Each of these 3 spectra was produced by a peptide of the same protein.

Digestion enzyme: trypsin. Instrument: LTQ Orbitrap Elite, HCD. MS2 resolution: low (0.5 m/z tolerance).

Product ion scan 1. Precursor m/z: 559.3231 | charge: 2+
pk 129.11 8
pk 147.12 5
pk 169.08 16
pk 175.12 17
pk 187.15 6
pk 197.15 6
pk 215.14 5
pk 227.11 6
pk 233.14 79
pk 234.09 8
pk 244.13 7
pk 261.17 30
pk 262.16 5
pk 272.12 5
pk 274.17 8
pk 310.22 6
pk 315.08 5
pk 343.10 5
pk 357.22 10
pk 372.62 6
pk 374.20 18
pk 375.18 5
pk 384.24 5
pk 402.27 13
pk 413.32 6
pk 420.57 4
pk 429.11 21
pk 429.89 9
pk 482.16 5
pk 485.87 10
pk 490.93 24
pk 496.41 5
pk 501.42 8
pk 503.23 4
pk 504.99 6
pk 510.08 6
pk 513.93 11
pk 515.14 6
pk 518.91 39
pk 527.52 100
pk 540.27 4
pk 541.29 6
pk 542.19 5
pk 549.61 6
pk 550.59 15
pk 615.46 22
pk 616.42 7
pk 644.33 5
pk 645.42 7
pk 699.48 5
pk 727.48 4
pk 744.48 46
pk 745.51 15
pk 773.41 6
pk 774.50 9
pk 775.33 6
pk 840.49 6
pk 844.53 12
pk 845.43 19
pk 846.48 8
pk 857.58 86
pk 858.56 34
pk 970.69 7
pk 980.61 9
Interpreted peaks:
175.12	y1+ +R
274.17	y2+ +V
402.27	y3+ +K
501.42	y4+ +V
615.46	y5+ +N
744.48	y6+ +E
857.58	y7+ +L
970.69	y8+ +I
485.87	y8++
261.17	b2+ +M[+15.9949]I
374.20	b3+ +L
503.23	b4+ +E
844.53	b7+ +NVK
384.24	y3-H2O+
727.48	y6-NH3+
840.49	y7-NH3+
357.22	b3-NH3+
233.14	a2+
550.59	parent-H2O++
375.18	b3+ isotope
616.42	y5+ isotope
745.51	y6+ isotope
858.56	y7+ isotope
Proposed sequence: M[+15.9949]ILENVKVR
ID confidence: 0.99
Other contenders: n/a

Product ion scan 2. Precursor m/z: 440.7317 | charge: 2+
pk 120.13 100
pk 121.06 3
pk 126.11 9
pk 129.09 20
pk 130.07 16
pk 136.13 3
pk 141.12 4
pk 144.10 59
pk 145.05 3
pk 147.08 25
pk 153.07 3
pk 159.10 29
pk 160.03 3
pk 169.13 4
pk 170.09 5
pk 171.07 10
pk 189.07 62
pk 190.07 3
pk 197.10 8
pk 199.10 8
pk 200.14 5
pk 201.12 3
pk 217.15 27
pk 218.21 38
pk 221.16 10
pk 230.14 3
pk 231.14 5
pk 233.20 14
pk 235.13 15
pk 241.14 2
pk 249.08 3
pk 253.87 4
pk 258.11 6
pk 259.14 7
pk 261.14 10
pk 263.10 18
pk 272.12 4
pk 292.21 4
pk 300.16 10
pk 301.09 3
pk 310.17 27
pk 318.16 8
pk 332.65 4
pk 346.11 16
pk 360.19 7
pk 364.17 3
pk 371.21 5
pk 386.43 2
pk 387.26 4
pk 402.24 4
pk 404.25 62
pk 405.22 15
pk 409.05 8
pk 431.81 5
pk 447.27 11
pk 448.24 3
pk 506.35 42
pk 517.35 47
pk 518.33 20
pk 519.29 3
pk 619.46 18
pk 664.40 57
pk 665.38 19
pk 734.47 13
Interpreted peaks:
147.08	y1+ +K
218.21	y2+ +A
404.25	y3+ +W
517.35	y4+ +I
664.40	y5+ +F
217.15	b2+ +DT
364.17	b3+ +F
734.47	b6+ +IWA
129.09	y1-H2O+
387.26	y3-NH3+
199.10	b2-H2O+
346.11	b3-H2O+
189.07	a2+
120.13	F immonium
159.10	W immonium
405.22	y3+ isotope
518.33	y4+ isotope
665.38	y5+ isotope
Proposed sequence: DTFIWAK
ID confidence: 0.99
Other contenders: n/a

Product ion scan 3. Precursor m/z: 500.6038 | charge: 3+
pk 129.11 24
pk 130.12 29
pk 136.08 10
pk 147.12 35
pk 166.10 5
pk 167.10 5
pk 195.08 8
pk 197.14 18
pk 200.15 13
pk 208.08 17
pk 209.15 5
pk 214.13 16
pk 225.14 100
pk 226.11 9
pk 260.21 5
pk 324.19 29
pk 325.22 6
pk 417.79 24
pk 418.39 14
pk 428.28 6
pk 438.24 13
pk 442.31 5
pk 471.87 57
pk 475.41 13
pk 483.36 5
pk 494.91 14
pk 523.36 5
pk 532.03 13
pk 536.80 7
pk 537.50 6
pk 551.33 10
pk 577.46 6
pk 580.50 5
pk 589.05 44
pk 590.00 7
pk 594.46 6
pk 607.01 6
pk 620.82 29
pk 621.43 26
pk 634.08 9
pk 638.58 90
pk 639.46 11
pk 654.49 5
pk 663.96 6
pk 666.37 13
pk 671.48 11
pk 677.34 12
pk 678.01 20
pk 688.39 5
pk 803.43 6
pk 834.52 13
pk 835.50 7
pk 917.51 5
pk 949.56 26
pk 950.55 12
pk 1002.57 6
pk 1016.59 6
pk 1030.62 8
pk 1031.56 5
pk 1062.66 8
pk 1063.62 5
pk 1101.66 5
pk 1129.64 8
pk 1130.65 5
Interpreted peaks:
147.12	y1+ +K
260.21	y2+ +I
166.10	y3++ +A
428.28	y4+ +P
671.48	y6+ +SR
834.52	y7+ +Y
417.79	y7++
949.56	y8+ +D
475.41	y8++
1062.66	y9+ +I
532.03	y9++
589.05	y10++ +N
638.58	y11++ +V
471.87	y12+++ +H
225.14	b2+ +SH
324.19	b3+ +V
438.24	b4+ +N
551.33	b5+ +I
666.37	b6+ +D
536.80	b9++ +YSR
620.82	b11++ +PA
677.34	b12++ +I
129.11	y1-H2O+
130.12	y1-NH3+
197.14	a2+
494.91	parent-H2O+++
136.08	Y immonium
835.50	y7+ isotope
950.55	y8+ isotope
1063.62	y9+ isotope
Proposed sequence: SHVNIDYSRPAIK
ID confidence: 0.99
Other contenders: n/a

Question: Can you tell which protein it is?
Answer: Uncharacterized protein (Ccel_0402, B8I5X0, Ruminiclostridium cellulolyticum).

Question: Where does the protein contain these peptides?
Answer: SHVNIDYSRPAIK (46-58), DTFIWAK (117-123), MILENVKVR (255-263).

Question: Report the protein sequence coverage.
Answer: 29 of its 372 residues (8%).